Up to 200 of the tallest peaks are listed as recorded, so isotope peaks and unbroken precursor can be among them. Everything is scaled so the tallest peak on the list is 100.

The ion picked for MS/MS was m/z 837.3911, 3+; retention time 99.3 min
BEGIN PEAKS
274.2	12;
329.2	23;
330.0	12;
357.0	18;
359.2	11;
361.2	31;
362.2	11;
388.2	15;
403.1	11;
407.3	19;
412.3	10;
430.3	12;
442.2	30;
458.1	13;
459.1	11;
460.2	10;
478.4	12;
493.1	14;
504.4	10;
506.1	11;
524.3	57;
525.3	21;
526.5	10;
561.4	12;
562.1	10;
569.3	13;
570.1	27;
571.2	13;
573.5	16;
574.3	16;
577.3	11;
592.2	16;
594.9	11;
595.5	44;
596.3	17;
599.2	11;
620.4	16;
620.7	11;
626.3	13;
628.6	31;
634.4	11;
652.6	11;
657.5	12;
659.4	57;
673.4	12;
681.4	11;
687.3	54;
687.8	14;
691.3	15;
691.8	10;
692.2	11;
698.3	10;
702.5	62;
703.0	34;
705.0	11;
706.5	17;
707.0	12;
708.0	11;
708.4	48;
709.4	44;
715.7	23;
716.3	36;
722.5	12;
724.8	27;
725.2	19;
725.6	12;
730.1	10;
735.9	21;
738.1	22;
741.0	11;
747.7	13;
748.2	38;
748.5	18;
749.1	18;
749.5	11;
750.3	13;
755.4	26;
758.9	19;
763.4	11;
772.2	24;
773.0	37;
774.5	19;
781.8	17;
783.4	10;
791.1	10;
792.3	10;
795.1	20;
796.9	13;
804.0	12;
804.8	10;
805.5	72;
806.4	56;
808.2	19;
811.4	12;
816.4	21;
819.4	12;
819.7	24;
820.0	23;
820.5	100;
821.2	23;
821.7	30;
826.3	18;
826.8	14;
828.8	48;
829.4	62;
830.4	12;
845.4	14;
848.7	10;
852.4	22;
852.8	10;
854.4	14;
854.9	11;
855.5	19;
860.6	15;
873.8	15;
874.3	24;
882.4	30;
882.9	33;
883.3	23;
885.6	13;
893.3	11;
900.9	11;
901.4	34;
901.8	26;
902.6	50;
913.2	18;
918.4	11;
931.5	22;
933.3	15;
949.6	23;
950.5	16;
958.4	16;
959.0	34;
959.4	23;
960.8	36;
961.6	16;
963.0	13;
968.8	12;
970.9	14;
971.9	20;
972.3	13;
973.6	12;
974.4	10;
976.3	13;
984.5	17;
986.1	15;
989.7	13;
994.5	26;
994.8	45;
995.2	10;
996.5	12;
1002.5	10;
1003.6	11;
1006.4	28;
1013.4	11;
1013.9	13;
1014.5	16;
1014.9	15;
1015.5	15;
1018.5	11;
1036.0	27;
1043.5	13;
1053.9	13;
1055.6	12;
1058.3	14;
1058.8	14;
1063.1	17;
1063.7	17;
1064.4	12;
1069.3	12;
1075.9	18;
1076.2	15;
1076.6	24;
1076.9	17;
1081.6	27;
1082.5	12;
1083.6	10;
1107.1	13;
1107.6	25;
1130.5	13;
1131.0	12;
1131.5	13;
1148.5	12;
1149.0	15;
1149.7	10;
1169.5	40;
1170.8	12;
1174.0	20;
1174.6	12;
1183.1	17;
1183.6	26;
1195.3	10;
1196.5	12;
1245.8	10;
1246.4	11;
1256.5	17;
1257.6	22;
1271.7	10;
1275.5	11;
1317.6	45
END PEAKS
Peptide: DVNLQGNLM(ox)EGSGDDLQLAYDVK [99%]
Modifications: oxidation on M9; Formula: C105H168N28O41S; Error: -5.1 ppm; Cleavages seen: 10 of 22; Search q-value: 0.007; Measured neutral mass: 2509.151 Da
Peak identities:
524.3 → y4
708.4 → y6
595.5 → y5
361.2 → y3
442.2 → b4
755.4 → y14^2+
949.6 → y8
329.2 → b3
525.3 → y4 13C
950.5 → y8 13C
885.6 → y16^2+
1130.5 → b10
362.2 → y3 13C

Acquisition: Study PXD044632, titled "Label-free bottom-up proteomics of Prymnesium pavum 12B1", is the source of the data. The sample was obtained from Prymnesium parvum. The sample: strain: 12B1; material: lyophilized cell pellet; extract: tryptic peptides (urea/SDS lysate). Digested with trypsin. Instrument = Orbitrap Fusion; fragmentation = CID. Fragments were measured at unit resolution, so match them within 0.5 m/z.